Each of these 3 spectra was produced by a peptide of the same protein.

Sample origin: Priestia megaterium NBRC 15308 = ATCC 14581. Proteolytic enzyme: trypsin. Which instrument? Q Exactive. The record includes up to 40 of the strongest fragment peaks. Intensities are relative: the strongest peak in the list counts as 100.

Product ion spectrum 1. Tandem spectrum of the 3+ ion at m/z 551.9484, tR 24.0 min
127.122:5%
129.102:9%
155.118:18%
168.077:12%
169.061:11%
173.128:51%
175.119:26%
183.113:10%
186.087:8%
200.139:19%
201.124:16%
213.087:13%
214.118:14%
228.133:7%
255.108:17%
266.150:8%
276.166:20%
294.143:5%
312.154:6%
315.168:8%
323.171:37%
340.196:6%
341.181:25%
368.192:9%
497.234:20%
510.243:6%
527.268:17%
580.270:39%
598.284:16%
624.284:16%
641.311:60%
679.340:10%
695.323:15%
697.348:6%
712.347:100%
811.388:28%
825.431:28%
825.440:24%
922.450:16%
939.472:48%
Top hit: QGSIETVNLANNHTR
Confidence: secure
Other contenders: nothing close
Matched peaks: 175.12 is y(1) | 276.17 is y(2) | 527.27 is y(4) | 641.31 is y(5) | 712.35 is y(6) | 825.43 is y(7) | 939.47 is y(8) | 186.09 is b(2) | 510.24 is y(4)-NH3 | 624.28 is y(5)-NH3 | 312.15 is y(5)-H2O^2+ | 695.32 is y(6)-NH3 | 922.45 is y(8)-NH3 | 168.08 is b(2)-H2O | 169.06 is b(2)-NH3 | 255.11 is b(3)-H2O | 368.19 is b(4)-H2O | 497.23 is b(5)-H2O | 598.28 is b(6)-H2O | 697.35 is b(7)-H2O | 811.39 is b(8)-H2O | 173.13 is internal SI-CO | 183.11 is internal SI-H2O | 200.14 is internal NL-CO | 201.12 is internal SI | 214.12 is internal VN | 228.13 is internal NL | 315.17 is internal TVN

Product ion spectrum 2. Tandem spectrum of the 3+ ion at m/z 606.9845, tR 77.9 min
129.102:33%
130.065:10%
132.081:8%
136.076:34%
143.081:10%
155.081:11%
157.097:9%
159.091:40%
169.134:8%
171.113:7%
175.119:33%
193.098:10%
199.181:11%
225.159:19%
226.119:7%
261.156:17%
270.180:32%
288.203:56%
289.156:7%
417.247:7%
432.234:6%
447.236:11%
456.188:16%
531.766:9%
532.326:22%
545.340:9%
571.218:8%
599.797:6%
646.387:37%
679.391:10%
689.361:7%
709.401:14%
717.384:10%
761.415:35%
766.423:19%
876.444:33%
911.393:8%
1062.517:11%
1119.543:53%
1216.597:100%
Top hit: VGLLGYPGWDDTKEIR
Confidence: secure
Other contenders: nothing close
Matched peaks: 175.12 is y(1) | 288.20 is y(2) | 417.25 is y(3) | 545.34 is y(4) | 646.39 is y(5) | 761.42 is y(6) | 876.44 is y(7) | 1062.52 is y(8) | 531.77 is y(8)^2+ | 1119.54 is y(9) | 1216.60 is y(10) | 157.10 is b(2) | 270.18 is b(3) | 599.80 is y(10)-H2O^2+ | 129.10 is a(2) | 155.08 is internal PG | 171.11 is internal GL | 456.19 is internal PGWD | 571.22 is internal PGWDD | 136.08 is immonium Y | 159.09 is immonium W

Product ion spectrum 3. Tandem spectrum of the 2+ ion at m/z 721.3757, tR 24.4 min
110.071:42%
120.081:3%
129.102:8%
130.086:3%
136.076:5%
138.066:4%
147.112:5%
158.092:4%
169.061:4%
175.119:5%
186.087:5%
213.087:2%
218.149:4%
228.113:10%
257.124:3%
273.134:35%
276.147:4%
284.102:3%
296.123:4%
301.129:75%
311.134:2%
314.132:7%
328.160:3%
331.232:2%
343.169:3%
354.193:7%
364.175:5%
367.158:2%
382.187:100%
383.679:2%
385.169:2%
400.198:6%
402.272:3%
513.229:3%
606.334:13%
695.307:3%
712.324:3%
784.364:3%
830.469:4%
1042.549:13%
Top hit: HYVPDTAQQALAK
Confidence: secure
Other contenders: nothing close
Matched peaks: 147.11 is y(1) | 218.15 is y(2) | 331.23 is y(3) | 402.27 is y(4) | 830.47 is y(8) | 1042.55 is y(10) | 301.13 is b(2) | 400.20 is b(3) | 784.36 is b(7) | 129.10 is y(1)-H2O | 130.09 is y(1)-NH3 | 382.19 is b(3)-H2O | 695.31 is b(6)-H2O | 383.68 is b(7)-H2O^2+ | 273.13 is a(2) | 213.09 is internal PD | 257.12 is internal QQ | 296.12 is internal PDT-H2O | 314.13 is internal PDT | 328.16 is internal AQQ | 385.17 is internal PDTA | 513.23 is internal PDTAQ | 110.07 is immonium H | 136.08 is immonium Y

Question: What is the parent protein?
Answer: Bacterial capsule synthesis PGA_cap family protein (BG04_5342, A0A0B6AFY5).

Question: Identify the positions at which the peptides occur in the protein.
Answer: QGSIETVNLANNHTR (139-153), VGLLGYPGWDDTKEIR (190-205), HYVPDTAQQALAK (234-246).

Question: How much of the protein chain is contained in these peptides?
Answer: 12% (44 of 368 residues).